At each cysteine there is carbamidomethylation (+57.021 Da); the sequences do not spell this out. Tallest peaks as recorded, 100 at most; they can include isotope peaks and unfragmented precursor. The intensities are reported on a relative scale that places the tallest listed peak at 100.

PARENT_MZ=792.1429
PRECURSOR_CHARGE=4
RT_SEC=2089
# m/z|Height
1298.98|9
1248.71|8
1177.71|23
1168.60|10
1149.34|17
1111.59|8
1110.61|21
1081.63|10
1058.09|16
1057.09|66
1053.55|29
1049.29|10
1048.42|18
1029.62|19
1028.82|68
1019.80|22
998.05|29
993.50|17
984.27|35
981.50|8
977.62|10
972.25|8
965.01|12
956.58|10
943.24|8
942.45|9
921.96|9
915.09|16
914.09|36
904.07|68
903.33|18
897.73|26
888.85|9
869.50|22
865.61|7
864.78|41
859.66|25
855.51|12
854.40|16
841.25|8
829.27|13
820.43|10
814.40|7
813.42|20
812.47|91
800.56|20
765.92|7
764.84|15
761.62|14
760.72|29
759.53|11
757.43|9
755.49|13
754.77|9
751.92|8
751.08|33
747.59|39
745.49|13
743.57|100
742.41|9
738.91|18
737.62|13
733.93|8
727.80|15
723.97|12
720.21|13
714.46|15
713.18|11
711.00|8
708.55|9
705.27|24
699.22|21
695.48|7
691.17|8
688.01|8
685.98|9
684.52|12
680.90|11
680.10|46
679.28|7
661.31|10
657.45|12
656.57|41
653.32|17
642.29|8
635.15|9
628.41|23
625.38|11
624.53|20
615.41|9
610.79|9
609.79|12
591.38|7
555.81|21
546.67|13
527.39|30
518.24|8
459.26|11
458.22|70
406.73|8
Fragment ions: 458.22: y4 | 628.41: y6 +GL | 812.47: y8 +PS | 406.73: y8++ | 869.50: y9 +G | 956.58: y10 +S | 1053.55: y11 +P | 1110.61: y12 +G | 591.38: y13++ +A | 624.53: b14++ | 751.08: b17++ +PGV | 800.56: b18++ +V | 864.78: b20++ +GA | 914.09: b21++ +V | 942.45: b22++ +G | 1028.82: b24++ +TA | 1057.09: b25++ +G | 1149.34: b27++ +PS | 1177.71: b28++ +G | 984.27: b23-H2O++ | 459.26: y4 M+1 | 813.42: y8 M+1 | 1111.59: y12 M+1
Sequence: GPSGPPGPDGNKGEPGVVGAVGTAGPSGPSGLPGER
ID confidence: strong
Calculated monoisotopic mass: 3164.5487 Da
Cleavages seen: 14 of 35
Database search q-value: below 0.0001
Protein's organism: Homo sapiens
Observed mass: 3164.542 Da
Residues whose order the peaks leave open: G1-E14, P15-V17, G19-A20, P29-S30, G31-L32, P33-R36

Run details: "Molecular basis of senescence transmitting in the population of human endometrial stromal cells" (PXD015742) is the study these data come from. The specimen is from Homo sapiens. Sample details: strain: endometrial stromal cells from menstrual blood; material: conditioned medium (secretome); treatment: untreated (young control); medium: serum-free DMEM/F12, 16 h conditioning. The proteins were cleaved with trypsin. The experiment used LTQ Orbitrap Velos as its mass spectrometer. Fragment masses are of low resolution, good to about 0.5 m/z.